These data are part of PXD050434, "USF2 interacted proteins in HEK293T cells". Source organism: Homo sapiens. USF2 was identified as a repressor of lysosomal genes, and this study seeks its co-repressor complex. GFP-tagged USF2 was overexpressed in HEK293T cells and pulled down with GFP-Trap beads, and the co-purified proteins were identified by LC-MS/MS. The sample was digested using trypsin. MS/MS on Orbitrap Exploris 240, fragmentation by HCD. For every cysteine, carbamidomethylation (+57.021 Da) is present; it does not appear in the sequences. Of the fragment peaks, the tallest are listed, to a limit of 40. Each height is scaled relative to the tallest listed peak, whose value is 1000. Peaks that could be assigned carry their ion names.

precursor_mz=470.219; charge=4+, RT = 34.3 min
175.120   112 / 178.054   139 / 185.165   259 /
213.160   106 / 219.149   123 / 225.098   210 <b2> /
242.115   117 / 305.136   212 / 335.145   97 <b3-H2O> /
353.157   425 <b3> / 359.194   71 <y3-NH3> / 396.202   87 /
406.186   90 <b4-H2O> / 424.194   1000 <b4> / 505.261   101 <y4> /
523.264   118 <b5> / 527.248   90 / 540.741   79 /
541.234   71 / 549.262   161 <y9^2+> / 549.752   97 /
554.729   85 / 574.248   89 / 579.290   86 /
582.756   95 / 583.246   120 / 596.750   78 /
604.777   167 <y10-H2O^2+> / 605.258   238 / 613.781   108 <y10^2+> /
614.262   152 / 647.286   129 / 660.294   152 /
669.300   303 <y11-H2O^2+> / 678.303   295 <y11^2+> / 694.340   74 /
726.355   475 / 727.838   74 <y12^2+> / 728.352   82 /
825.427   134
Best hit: HSQAVEELAEQLEQTK with a calcium ion in place of two protons (+37.947 Da) (unlocalised) (possible, 40%)
Observed mass: 1876.847 Da